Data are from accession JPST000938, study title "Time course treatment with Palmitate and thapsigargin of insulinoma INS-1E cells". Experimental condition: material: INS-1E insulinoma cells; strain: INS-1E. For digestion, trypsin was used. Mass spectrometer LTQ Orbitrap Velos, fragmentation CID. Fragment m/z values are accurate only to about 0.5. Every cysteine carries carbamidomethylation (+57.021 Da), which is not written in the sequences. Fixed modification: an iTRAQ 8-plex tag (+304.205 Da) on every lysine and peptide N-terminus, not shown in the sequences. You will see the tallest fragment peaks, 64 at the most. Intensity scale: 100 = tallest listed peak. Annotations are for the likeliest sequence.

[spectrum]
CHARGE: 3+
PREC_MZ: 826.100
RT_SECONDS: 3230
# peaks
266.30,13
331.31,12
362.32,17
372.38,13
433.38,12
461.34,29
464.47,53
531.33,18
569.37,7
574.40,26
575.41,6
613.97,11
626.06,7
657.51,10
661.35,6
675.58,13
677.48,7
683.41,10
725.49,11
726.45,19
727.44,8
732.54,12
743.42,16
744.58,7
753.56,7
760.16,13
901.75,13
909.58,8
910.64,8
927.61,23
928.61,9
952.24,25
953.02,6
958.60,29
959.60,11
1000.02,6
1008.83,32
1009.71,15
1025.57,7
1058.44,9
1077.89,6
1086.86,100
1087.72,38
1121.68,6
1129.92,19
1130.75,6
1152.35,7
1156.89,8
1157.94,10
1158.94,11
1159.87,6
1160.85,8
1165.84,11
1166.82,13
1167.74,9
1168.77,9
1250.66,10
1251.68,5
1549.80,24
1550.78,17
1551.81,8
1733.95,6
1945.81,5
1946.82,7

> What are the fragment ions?
y8^2+ (464.47) | y18^2+ (1008.83) | b2 (461.34) | b7 (958.60) | b3 (574.40) | y17^2+ (952.24) | b12 (1549.80) | y8 (927.61) | y6-17 (726.45) | y4 (531.33) | b1 (362.32) | b12 isotope (1550.78) | y6 (743.42) | y13^2+ (760.16) | y4^2+ (266.30) | y16^2+ (901.75) | b4 (675.58) | y6^2+ (372.38) | a2 (433.38) | b5 (732.54) | y2 (331.31) | b7 isotope (959.60) | y11^2+ (613.97) | y6-18 (725.49) | b4-18 (657.51) | b9 (1250.66) | y19^2+ (1058.44) | y8 isotope (928.61) | y8-18 (909.58) | y6-17 isotope (727.44) | y10-18^2+ (569.37) | b9^2+ (626.06) | y9-17 (1025.57) | y6 isotope (744.58) | b8 (1121.68) | b10^2+ (661.35) | b3 isotope (575.41) | b14 (1733.95) | b9 isotope (1251.68)

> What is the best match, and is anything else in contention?
GVLTGPEYEALDALPDAERR
Conf.: 0.99

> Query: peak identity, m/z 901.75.
m/z: 901.75 | Ion: y16^2+ | Description: the last 16 residues (GPEYEALDALPDAERR), charge 2+